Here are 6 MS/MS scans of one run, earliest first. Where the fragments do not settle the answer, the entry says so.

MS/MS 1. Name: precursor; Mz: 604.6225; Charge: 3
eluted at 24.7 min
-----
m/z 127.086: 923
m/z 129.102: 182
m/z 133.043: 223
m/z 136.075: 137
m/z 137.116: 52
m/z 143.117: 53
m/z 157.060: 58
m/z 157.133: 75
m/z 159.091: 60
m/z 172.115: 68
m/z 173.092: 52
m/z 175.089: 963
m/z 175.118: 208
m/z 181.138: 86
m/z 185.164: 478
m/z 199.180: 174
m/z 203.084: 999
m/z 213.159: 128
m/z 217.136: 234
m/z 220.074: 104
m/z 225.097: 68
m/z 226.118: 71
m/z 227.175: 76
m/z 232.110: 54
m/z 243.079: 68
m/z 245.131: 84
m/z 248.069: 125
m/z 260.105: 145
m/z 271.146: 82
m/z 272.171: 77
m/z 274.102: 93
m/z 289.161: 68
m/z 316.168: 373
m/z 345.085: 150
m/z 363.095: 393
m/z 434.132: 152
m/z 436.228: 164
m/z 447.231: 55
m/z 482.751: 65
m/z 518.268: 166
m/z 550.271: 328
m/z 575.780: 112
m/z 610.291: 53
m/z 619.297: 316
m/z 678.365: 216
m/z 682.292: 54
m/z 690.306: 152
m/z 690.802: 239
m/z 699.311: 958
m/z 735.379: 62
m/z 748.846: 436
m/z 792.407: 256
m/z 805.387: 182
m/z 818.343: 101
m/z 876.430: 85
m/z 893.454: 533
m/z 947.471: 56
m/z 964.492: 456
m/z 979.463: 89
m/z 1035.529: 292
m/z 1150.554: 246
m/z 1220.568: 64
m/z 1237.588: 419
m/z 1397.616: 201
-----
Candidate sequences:
1) AMLVC[+57.0215]SDAATNKNFNR (0.99)
Precursor mass error: +0.1 ppm
Ion assignments: 133.04 -> imm C(cam); 173.09 -> internal AT; 175.09 -> a2; 175.12 -> y1; 185.16 -> internal LV-CO; 203.08 -> b2; 213.16 -> internal LV; 217.14 -> internal ML-CO; 220.07 -> internal C[+57.0215]S-CO; 232.11 -> internal VC[+57.0215]-CO; 245.13 -> internal ML; 248.07 -> internal C[+57.0215]S; 260.11 -> internal VC[+57.0215]; 274.10 -> internal SDA; 289.16 -> y2; 316.17 -> b3; 345.09 -> internal C[+57.0215]SD-H2O; 363.10 -> internal C[+57.0215]SD; 434.13 -> internal C[+57.0215]SDA; 436.23 -> y3; 447.23 -> y7²⁺; 482.75 -> y8²⁺; 518.27 -> y9²⁺; 550.27 -> y4; 575.78 -> y10²⁺; 610.29 -> y11-H2O²⁺; 619.30 -> y11²⁺; 678.37 -> y5; 690.31 -> y12-H2O²⁺; 690.80 -> y12-NH3²⁺; 699.31 -> y12²⁺; 748.85 -> y13²⁺; 792.41 -> y6; 805.39 -> y14²⁺; 876.43 -> y7-NH3; 893.45 -> y7; 947.47 -> y8-NH3; 964.49 -> y8; 1035.53 -> y9; 1150.55 -> y10; 1220.57 -> y11-NH3; 1237.59 -> y11; 1397.62 -> y12

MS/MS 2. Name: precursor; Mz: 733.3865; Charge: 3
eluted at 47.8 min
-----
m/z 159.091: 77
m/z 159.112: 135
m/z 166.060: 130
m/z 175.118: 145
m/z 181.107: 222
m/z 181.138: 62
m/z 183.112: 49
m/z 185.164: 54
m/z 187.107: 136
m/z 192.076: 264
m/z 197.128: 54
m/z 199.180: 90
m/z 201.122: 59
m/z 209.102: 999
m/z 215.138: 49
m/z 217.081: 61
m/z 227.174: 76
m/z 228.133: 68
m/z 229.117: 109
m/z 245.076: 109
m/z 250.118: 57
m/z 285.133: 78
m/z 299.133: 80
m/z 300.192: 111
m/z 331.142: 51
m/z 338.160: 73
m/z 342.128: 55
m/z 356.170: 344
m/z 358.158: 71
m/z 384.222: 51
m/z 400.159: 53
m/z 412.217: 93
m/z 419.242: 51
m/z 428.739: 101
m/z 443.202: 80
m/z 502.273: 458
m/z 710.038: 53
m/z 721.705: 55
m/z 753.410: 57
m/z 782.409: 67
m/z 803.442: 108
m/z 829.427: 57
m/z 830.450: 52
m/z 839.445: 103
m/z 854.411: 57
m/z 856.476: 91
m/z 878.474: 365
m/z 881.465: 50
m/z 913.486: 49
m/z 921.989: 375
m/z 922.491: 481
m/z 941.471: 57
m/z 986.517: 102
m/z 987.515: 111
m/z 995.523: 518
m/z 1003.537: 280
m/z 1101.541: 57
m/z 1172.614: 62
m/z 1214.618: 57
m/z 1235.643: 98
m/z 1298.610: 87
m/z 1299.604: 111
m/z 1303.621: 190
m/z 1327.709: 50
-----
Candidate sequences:
1) AHFSPSNIILDFPAAGSAARR (0.90)
Precursor mass error: -0.7 ppm
Ion assignments: 175.12 -> y1; 181.11 -> a2; 199.18 -> internal II-CO; 201.12 -> internal LD-CO; 209.10 -> b2; 227.17 -> internal II; 228.13 -> internal NI; 229.12 -> internal LD; 285.13 -> internal HF; 299.13 -> internal PSN; 338.16 -> b3-H2O; 356.17 -> b3; 412.22 -> internal PSNI; 428.74 -> y9²⁺; 443.20 -> b4; 502.27 -> y10²⁺; 839.45 -> y9-NH3; 854.41 -> b8; 856.48 -> y9; 878.47 -> y17²⁺; 921.99 -> y18²⁺; 922.49 -> y18²⁺+i; 986.52 -> y10-NH3; 987.52 -> y10-NH3+i; 995.52 -> y19²⁺; 1003.54 -> y10; 1101.54 -> y11-NH3; 1214.62 -> y12-NH3; 1327.71 -> y13-NH3

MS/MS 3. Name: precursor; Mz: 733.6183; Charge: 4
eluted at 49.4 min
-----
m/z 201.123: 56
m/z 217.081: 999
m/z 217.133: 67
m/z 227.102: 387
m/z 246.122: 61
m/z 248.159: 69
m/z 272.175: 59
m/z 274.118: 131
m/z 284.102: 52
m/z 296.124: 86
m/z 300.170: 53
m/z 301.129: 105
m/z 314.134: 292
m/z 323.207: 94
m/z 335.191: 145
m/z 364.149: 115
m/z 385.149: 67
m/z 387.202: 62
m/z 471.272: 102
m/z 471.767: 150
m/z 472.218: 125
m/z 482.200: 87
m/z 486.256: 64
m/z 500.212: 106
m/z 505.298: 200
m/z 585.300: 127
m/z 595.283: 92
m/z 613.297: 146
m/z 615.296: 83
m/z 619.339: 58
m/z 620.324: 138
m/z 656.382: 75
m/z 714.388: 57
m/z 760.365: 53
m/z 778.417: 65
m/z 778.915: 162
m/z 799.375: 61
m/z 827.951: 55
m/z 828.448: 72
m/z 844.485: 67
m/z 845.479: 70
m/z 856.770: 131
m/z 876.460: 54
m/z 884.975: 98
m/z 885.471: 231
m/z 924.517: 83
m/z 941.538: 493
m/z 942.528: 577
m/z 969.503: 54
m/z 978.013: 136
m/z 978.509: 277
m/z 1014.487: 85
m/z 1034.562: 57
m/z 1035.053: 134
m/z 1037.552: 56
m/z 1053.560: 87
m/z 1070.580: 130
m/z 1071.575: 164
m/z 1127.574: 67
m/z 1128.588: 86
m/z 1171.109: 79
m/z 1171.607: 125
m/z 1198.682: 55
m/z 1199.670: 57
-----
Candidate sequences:
1) SEFPESWLWNVEDLKEPPKNGISTK as its M+1 isotope (0.65)
2) SEFPESWLWNVEDLKEPPKN[+0.9840]GISTK (0.15)
3) SEFPESWLWN[+0.9840]VEDLKEPPKNGISTK (0.05)
Ion assignments for the leading candidate: 217.08 -> b2; 248.16 -> y2; 296.12 -> internal PES-H2O; 314.13 -> internal PES; 323.21 -> internal PPK; 335.19 -> y3; 364.15 -> b3; 387.20 -> internal SWL; 471.27 -> y9²⁺; 486.26 -> internal EDLK; 500.21 -> internal PESW; 505.30 -> y5; 613.30 -> internal PESWL; 619.34 -> y6; 656.38 -> y12²⁺; 778.42 -> y14²⁺; 778.92 -> y14²⁺+i; 799.38 -> internal PESWLW; 827.95 -> y15²⁺; 828.45 -> y15²⁺+i; 844.49 -> y8; 876.46 -> y16-NH3²⁺; 884.98 -> y16²⁺; 885.47 -> y16²⁺+i; 924.52 -> y9-NH3; 941.54 -> y9; 969.50 -> y17-NH3²⁺; 978.01 -> y17²⁺; 978.51 -> y17²⁺+i; 1034.56 -> y18²⁺; 1053.56 -> y10-NH3; 1070.58 -> y10; 1071.58 -> y10+i; 1171.11 -> y20²⁺; 1171.61 -> y20²⁺+i; 1198.68 -> y11

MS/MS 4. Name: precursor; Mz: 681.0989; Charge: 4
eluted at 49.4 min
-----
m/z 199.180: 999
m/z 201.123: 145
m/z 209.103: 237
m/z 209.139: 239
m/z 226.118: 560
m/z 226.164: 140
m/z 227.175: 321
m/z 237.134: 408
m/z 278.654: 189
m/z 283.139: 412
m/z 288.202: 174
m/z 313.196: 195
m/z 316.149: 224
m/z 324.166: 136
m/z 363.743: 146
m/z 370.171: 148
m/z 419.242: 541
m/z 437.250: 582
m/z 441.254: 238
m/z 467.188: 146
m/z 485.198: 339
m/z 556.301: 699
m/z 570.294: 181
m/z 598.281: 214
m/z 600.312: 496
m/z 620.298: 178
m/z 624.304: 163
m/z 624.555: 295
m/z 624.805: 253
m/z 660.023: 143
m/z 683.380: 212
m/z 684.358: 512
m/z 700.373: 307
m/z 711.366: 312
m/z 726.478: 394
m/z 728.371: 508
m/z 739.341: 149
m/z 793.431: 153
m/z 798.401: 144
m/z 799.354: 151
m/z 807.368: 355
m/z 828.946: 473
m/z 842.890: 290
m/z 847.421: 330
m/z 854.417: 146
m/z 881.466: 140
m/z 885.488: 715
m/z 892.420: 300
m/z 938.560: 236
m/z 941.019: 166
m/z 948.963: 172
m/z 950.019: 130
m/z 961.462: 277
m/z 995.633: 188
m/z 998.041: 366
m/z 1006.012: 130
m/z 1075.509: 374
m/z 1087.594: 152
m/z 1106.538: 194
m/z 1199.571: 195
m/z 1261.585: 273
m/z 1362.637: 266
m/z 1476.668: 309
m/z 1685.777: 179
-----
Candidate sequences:
1) LLPGQSDLLVAHNTWNNYQHMLR as its M+1 isotope (0.90)
Ion assignments: 199.18 -> a2; 227.18 -> b2; 278.65 -> y4²⁺; 283.14 -> internal PGQ; 288.20 -> y2; 316.15 -> internal SDL; 370.17 -> internal PGQS; 419.24 -> y3; 485.20 -> internal PGQSD; 556.30 -> y4; 598.28 -> internal PGQSDL; 624.30 -> y21⁴⁺; 624.56 -> y21⁴⁺+i; 624.81 -> y21⁴⁺+2i; 684.36 -> y5; 711.37 -> b7; 807.37 -> y12²⁺; 842.89 -> y13²⁺; 847.42 -> y6; 892.42 -> y14²⁺; 948.96 -> y15²⁺; 961.46 -> y7; 1075.51 -> y8; 1106.54 -> y18²⁺; 1261.59 -> y9; 1362.64 -> y10; 1476.67 -> y11

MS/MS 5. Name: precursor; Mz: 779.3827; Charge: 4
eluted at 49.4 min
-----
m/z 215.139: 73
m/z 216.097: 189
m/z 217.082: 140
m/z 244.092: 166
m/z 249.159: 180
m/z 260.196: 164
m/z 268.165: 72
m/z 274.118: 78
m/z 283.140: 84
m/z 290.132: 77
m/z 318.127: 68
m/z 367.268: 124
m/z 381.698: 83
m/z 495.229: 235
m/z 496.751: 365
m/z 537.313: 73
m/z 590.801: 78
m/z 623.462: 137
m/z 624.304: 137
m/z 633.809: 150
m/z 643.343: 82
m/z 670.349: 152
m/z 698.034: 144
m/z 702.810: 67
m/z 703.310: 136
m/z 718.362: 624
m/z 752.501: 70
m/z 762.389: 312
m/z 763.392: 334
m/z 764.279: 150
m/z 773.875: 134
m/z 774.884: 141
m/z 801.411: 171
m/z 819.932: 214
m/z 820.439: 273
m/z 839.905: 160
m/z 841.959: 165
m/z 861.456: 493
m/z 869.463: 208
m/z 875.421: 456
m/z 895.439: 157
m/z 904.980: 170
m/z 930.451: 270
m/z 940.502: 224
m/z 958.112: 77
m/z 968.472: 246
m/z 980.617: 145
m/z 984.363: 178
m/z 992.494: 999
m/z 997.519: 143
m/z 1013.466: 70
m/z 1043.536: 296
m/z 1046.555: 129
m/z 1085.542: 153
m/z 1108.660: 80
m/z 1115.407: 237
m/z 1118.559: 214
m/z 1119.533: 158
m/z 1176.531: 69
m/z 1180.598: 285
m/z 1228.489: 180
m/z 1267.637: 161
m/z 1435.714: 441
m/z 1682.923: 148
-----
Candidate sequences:
1) DKNHPAVVMWSVANEPASHLESAGYYLK as its M+1 isotope (0.90)
Ion assignments: 216.10 -> internal SAG; 217.08 -> internal ES; 244.09 -> internal NE; 260.20 -> y2; 268.17 -> internal PAV; 274.12 -> internal WS; 290.13 -> internal MW-CO; 318.13 -> internal MW; 381.70 -> b7²⁺; 495.23 -> b4; 496.75 -> b9²⁺; 590.80 -> y10²⁺; 624.30 -> b11-H2O²⁺; 643.34 -> y5; 718.36 -> b13²⁺; 762.39 -> b7; 763.39 -> b7+i; 773.88 -> y14-H2O²⁺; 774.88 -> p-NH3⁴⁺; 801.41 -> y7; 839.91 -> b15²⁺; 861.46 -> b8; 875.42 -> y16²⁺; 930.45 -> y8; 968.47 -> y18²⁺; 992.49 -> b9; 1043.54 -> y9; 1180.60 -> y10; 1267.64 -> y11; 1435.71 -> b13

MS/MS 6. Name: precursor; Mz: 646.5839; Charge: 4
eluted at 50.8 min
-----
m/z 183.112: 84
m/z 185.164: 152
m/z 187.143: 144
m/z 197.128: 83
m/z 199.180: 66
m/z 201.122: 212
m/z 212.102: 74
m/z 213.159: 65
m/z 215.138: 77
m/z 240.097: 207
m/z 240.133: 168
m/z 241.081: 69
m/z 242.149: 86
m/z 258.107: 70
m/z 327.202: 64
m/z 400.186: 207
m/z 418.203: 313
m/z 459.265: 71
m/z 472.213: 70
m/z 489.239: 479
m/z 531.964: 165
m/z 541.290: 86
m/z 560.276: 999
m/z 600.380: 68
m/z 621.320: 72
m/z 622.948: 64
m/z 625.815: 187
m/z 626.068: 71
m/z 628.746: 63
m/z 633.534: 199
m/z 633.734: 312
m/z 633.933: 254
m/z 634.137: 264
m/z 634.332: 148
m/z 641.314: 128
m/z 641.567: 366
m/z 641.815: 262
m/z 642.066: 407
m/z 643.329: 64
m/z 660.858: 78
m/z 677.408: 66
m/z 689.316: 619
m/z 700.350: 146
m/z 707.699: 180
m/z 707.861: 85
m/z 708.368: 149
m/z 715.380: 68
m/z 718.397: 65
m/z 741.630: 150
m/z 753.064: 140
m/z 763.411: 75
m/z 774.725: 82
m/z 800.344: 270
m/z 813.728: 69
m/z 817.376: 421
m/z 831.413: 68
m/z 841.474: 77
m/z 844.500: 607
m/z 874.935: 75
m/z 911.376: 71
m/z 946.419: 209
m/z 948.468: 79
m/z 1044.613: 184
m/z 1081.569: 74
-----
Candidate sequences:
1) KAVIQHFQEKVESLEQEAANER (0.90)
Precursor mass error: -0.9 ppm
Ion assignments: 183.11 -> b2-NH3; 400.19 -> y7-H2O²⁺; 418.20 -> y3; 472.21 -> y4-NH3; 489.24 -> y4; 541.29 -> b9²⁺; 560.28 -> y5; 677.41 -> b6; 689.32 -> y6; 800.34 -> y7-NH3; 817.38 -> y7; 946.42 -> y8; 1081.57 -> b9

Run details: The biological source of the sample is Homo sapiens. Conditioned medium (secretome) from SILAC-labelled POPX2-knockdown and control MDA-MB-231 cells, mixed, fractionated into 10 fractions, digested and analysed by LC-MS/MS on a Q Exactive. Peptides were produced with trypsin as the protease. Fragmented using HCD.